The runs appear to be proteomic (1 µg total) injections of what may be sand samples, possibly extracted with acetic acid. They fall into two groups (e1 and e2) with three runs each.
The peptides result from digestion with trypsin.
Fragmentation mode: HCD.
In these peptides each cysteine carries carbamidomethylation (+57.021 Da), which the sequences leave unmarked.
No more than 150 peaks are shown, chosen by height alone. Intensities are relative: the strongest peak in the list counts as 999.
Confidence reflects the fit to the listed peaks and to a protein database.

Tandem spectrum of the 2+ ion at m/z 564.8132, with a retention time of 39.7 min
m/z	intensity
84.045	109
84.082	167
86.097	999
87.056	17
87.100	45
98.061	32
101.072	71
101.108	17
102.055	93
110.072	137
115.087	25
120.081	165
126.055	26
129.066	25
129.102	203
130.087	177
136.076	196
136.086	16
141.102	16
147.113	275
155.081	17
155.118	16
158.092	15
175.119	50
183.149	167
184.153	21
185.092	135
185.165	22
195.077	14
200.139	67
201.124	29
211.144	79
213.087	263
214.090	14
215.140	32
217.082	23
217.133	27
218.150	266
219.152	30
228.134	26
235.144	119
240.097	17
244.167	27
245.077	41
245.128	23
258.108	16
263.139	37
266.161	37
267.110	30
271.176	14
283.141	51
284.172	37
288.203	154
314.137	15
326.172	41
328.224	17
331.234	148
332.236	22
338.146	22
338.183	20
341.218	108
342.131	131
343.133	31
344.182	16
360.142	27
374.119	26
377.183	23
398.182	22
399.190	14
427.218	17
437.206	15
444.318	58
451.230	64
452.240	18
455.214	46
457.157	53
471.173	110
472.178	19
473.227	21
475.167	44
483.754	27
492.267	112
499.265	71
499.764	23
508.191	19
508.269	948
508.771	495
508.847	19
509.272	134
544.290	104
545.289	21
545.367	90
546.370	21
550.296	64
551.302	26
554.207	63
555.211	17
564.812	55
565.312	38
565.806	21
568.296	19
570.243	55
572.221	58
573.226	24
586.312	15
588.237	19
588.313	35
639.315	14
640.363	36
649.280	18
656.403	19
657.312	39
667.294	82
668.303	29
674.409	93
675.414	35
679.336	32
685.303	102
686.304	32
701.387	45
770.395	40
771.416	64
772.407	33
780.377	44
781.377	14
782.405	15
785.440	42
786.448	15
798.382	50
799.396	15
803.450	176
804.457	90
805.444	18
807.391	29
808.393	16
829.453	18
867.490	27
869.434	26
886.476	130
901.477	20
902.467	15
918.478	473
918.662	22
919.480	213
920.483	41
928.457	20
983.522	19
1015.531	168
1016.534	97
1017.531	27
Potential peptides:
1) LPDEETLLAK, 99%
Elemental formula: C50H85N11O18; Error: +3.9 ppm; Share of listed intensity explained: 72%; Bonds covered: 9 of 9; Observed mass: 1127.612 Da; Order not fixed by the main ion series: none
Marked peaks: y1 = 147.113, y2 = 218.150, y3 = 331.234, y4 = 444.318, y5 = 545.367, y6 = 674.409, y7 = 803.450, y8 = 918.478, y9 = 1015.531, y9++ = 508.269, b2 = 211.144, b3 = 326.172, b4 = 455.214, b6 = 685.303, b7 = 798.382, y1-H2O = 129.102, y1-NH3 = 130.087, y2-H2O = 200.139, y2-NH3 = 201.124, y6-H2O = 656.403, y7-H2O = 785.440, y8-NH3++ = 451.230, y9-H2O++ = 499.265, b4-H2O = 437.206, b6-H2O = 667.294, b7-H2O = 780.377, a2 = 183.149, a4 = 427.218, a6 = 657.312, a7 = 770.395, precursor++ = 564.812, int. PD-CO = 185.092, int. PD = 213.087, int. TL = 215.140, int. DE-CO = 217.082, int. DE = 245.077, int. TLL = 328.224, int. PDE = 342.131, int. ETL = 344.182, int. EET = 360.142, int. DEE = 374.119, int. PDEE = 471.173, int. EETL = 473.227, int. DEET = 475.167, int. PDEET = 572.221, imm. E-H2O = 84.045, imm. K-NH3 = 84.082, imm. L/I = 86.097, imm. K = 101.108, imm. E = 102.055, imm. L/I isotope = 87.100, a2 isotope = 184.153, int. PD isotope = 214.090, y2 isotope = 219.152, y3 isotope = 332.236, int. PDE isotope = 343.133, int. PDEE isotope = 472.178, y9-H2O++ isotope = 499.764, y9++ isotope = 508.771, y9++ 2nd isotope = 509.272, y5 isotope = 546.370, precursor++ isotope = 565.312, int. PDEET isotope = 573.226, b6-H2O isotope = 668.303, y6 isotope = 675.414, b6 isotope = 686.304, b7-H2O isotope = 781.377, y7-H2O isotope = 786.448, y7 isotope = 804.457, y8 isotope = 919.480, y8 2nd isotope = 920.483, y9 isotope = 1016.534, y9 2nd isotope = 1017.531
Apparently also in the isolation window: FPGQLNADLR (2+, m/z 565.80): y1 = 175.119, b2 = 245.128, y2 = 288.203, y5 = 588.313, y7 = 829.453, y8 = 886.476, y9 = 983.522